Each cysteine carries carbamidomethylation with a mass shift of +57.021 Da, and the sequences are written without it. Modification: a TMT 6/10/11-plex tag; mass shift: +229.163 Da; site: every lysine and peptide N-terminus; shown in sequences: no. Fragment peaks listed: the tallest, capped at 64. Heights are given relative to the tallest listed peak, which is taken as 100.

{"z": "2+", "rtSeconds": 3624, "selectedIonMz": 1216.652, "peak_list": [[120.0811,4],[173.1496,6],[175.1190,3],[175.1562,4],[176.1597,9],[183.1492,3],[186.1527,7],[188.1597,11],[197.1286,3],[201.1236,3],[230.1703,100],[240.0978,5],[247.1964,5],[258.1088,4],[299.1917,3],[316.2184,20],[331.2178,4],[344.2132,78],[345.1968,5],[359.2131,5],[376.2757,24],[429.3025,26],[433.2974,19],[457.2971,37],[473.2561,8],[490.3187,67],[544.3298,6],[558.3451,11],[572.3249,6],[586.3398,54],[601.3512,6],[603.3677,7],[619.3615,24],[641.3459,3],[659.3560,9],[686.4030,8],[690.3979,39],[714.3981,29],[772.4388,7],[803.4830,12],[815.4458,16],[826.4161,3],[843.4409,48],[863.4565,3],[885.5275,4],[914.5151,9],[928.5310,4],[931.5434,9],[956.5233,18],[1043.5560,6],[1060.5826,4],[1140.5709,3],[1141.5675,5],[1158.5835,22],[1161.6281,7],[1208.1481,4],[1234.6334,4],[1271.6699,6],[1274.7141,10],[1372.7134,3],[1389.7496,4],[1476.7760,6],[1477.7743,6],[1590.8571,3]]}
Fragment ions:
376.2757 y1 +K
433.2974 y2 +G
490.3187 y3 +G
619.3615 y4 +E
690.3979 y5 +A
803.4830 y6 +I
931.5434 y7 +Q
1060.5826 y8 +E
1161.6281 y9 +T
1274.7141 y10 +L
1389.7496 y11 +D
1476.7760 y12 +S
344.2132 b1 +N
457.2971 b2 +L
586.3398 b3 +Q(deam)
714.3981 b4 +Q
843.4409 b5 +E
956.5233 b6 +I
1043.5560 b7 +S
1158.5835 b8 +D
1271.6699 b9 +L
1372.7134 b10 +T
601.3512 y4-H2O
914.5151 y7-NH3
826.4161 b5-NH3
1140.5709 b8-H2O
1141.5675 b8-NH3
316.2184 a1
429.3025 a2
558.3451 a3
686.4030 a4
815.4458 a5
928.5310 a6
201.1236 IS internal
258.1088 Q(deam)Q internal
230.1703 intact tag
1477.7743 y12 isotope
ID: NLQ(deam)QEISDLTEQIAEGGK
Match confidence: almost certain
Molecular formula: C98[13C]8H176N24[15N]2O38
Monoisotopic mass: 2431.2848 Da
Explained intensity: 84%
Backbone bonds with an ion: 17 of 17
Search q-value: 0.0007
Observed mass: 2431.289 Da

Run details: Sample species: Mus musculus. Experimental condition: strain: C57BL/6 background; material: tibialis anterior muscle; health: mixed: healthy and Duchenne muscular dystrophy models; multiplexed genotypes: wild type, mdx, mdx52 (3 mice each); fraction: IEF fraction 11. Digested with trypsin. Run on Q Exactive, fragmented with HCD.